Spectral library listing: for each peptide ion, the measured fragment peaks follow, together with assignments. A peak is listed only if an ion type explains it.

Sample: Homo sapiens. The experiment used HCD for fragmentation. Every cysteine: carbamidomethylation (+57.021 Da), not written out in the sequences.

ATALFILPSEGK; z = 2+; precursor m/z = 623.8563
120.08=98 = F immonium
129.10=42 = y1-H2O+
145.10=73 = a2+
147.11=24 = y1+
155.08=208 = b2-H2O+
157.13=60 = internal-AL-CO
173.09=97 = b2+
185.13=50 = internal-AL
204.13=77 = y2+
226.12=659 = b3-H2O+
233.17=80 = internal-LF-CO
244.13=176 = b3+
261.16=104 = internal-LF
286.18=37 = internal-TAL
296.12=46 = internal-PSE-H2O
314.13=55 = internal-PSE
315.17=39 = y3-H2O+
329.22=137 = a4+
332.20=69 = internal-ALF
333.17=55 = y3+
339.20=30 = b4-H2O+
357.21=118 = b4+
371.16=31 = internal-PSEG
374.24=54 = internal-LFI
402.20=19 = y4-H2O+
420.21=83 = y4+
427.22=20 = internal-LPSE
433.24=23 = internal-TALF
445.28=48 = internal-ALFI
476.29=37 = a5+
486.27=66 = b5-H2O+
499.25=87 = y5-H2O+
504.28=64 = b5+
517.26=999 = y5+
599.36=49 = b6-H2O+
612.34=47 = y6-H2O+
617.37=26 = b6+
630.35=464 = y6+
743.43=406 = y7+
890.50=564 = y8+
1003.58=117 = y9+
1074.62=77 = y10+
Estimated confidence: 0.99

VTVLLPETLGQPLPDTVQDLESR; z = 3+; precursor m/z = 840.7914
173.13=47 = a2+
183.11=72 = b2-H2O+
183.15=162 = internal-LP-CO
185.16=45 = internal-VL-CO
186.09=20 = internal-GQ
201.12=84 = b2+
211.15=88 = internal-LP
213.09=49 = internal-PD
213.16=25 = internal-VL
227.18=49 = internal-LL
262.15=146 = y2+
282.18=188 = b3-H2O+
296.20=108 = internal-TVL-H2O
300.19=48 = b3+
310.14=49 = internal-PET-H2O
314.13=48 = internal-PDT
314.21=115 = internal-TVL
326.24=52 = internal-VLL
328.15=49 = internal-PET
385.28=83 = a4+
391.19=50 = y3+
395.27=87 = b4-H2O+
400.22=21 = internal-TLGQ
413.28=201 = b4+
423.22=44 = internal-PLPD
427.29=161 = internal-TVLL
441.23=21 = internal-LPET
498.37=64 = a5+
504.28=81 = y4+
508.35=327 = b5-H2O+
526.36=287 = b5+
580.28=111 = y10++
619.31=87 = y5+
626.32=357 = internal-PETLGQ
685.35=68 = y12++
730.34=23 = y6-NH3+
747.36=160 = y6+
835.50=45 = b8-H2O+
846.43=54 = y7+
947.48=110 = y8+
948.57=22 = b9-H2O+
966.59=45 = b9+
998.00=87 = y18++
1133.66=59 = b11-H2O+
1134.65=22 = b11-NH3+
1141.56=20 = y10-H2O+
1151.67=89 = b11+
1159.56=999 = y10+
1272.64=22 = y11+
1361.81=25 = b13+
1369.70=200 = y12+
Estimated confidence: 0.99

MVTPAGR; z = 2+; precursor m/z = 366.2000
171.11=12 = internal-TP-CO
173.13=24 = internal-VT-CO
175.12=127 = y1+
181.10=13 = internal-TP-H2O
199.11=12 = internal-TP
201.12=61 = internal-VT
203.12=895 = a2+
215.11=16 = y2-NH3+
226.12=13 = internal-PAG
231.12=334 = b2+
232.14=67 = y2+
303.18=165 = y3+
332.16=103 = b3+
382.22=30 = y4-H2O+
400.23=788 = y4+
483.27=32 = y5-H2O+
501.28=999 = y5+
582.34=75 = y6-H2O+
600.35=168 = y6+
Estimated confidence: 0.90

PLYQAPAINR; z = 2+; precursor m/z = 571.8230
136.08=196 = Y immonium
158.09=21 = y1-NH3+
169.10=41 = internal-AP
175.12=164 = y1+
183.15=985 = a2+
211.15=597 = b2+
272.14=19 = y2-NH3+
282.18=41 = internal-PAI
285.67=29 = y5++
289.16=28 = y2+
292.13=195 = internal-YQ
363.17=57 = internal-YQA
374.21=105 = b3+
402.25=24 = y3+
473.29=27 = y4+
502.27=75 = b4+
553.32=116 = y5-NH3+
641.38=691 = y6+
752.41=213 = y7-NH3+
769.44=495 = y7+
932.50=999 = y8+
1045.59=204 = y9+
Estimated confidence: 0.99

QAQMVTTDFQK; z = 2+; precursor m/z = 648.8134
101.07=393 = a1+
120.08=312 = F immonium
129.10=423 = y1-H2O+
130.09=201 = y1-NH3+
147.11=353 = y1+
172.11=225 = a2+
182.09=282 = b2-H2O+
183.08=184 = b2-NH3+
200.10=272 = b2+
201.12=82 = internal-VT
257.16=167 = y2-H2O+
258.14=270 = y2-NH3+
275.17=158 = y2+
276.13=132 = internal-FQ
300.12=83 = internal-TTD-H2O
310.15=160 = b3-H2O+
311.14=999 = b3-NH3+
318.13=280 = internal-TTD
328.16=188 = b3+
422.24=232 = y3+
441.19=134 = b4-H2O+
442.18=71 = b4-NH3+
465.20=68 = internal-TTDF
537.27=133 = y4+
540.26=93 = b5-H2O+
638.31=133 = y5+
739.36=369 = y6+
838.43=190 = y7+
857.38=168 = b8-H2O+
969.47=131 = y8+
Estimated confidence: 0.99

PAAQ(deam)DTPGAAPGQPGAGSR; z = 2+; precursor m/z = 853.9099
141.10=30 = a2+
169.10=61 = b2+
240.13=106 = b3+
319.17=55 = y3+
369.18=158 = b4+
466.19=45 = b5-H2O+
484.20=229 = b5+
544.28=595 = y6+
567.24=350 = b6-H2O+
585.25=272 = b6+
792.36=47 = b9-H2O+
809.39=39 = y9-NH3+
810.36=155 = b9+
826.42=999 = y9+
863.39=119 = b10-H2O+
881.40=390 = b10+
897.45=289 = y10+
968.49=37 = y11+
1025.52=46 = y12+
1122.56=969 = y13+
1163.53=159 = b13+
1223.61=200 = y14+
1338.65=56 = y15+
Estimated confidence: 0.99